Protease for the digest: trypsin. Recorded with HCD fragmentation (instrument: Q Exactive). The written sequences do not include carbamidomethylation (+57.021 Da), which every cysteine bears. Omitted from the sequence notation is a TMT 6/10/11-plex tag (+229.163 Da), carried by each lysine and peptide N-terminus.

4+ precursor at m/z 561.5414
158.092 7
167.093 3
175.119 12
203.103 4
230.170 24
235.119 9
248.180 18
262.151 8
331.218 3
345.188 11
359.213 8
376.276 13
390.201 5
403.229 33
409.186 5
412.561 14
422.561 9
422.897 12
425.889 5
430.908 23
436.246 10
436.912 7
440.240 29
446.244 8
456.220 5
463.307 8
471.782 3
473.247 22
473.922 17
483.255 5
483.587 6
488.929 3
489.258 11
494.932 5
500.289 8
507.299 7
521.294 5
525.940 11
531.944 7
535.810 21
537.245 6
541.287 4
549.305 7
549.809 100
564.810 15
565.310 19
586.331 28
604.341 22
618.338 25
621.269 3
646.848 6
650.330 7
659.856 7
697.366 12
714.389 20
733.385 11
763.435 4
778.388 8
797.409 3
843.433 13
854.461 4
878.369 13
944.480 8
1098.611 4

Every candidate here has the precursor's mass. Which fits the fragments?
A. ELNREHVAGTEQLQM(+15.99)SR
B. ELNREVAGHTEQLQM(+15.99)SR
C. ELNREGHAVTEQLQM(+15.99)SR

Candidate B, ELNREVAGHTEQLQM(+15.99)SR.

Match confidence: 99%
Identified fragments:
y_1-NH3	158.092
y_1	175.119
tag ion	230.170
y_2	262.151
a_1	331.218
y_3-CH4SO	345.188
b_1	359.213
y_3	409.186
b_9(3+)	412.561
b_5(2+)	436.246
b_10(3+)	446.244
y_4-CH4SO	473.247
b_11(3+)	489.258
b_7(2+)	521.294
b_12(3+)	531.944
y_4	537.245
b_8(2+)	549.809
y_5-CH4SO	586.331
b_9(2+)	618.338
y_5	650.330
b_10-H2O(2+)	659.856
y_6-CH4SO	714.389
b_11(2+)	733.385
y_6	778.388
b_12(2+)	797.409
y_7-CH4SO	843.433
b_5-NH3	854.461
y_8-CH4SO	944.480
b_8	1098.611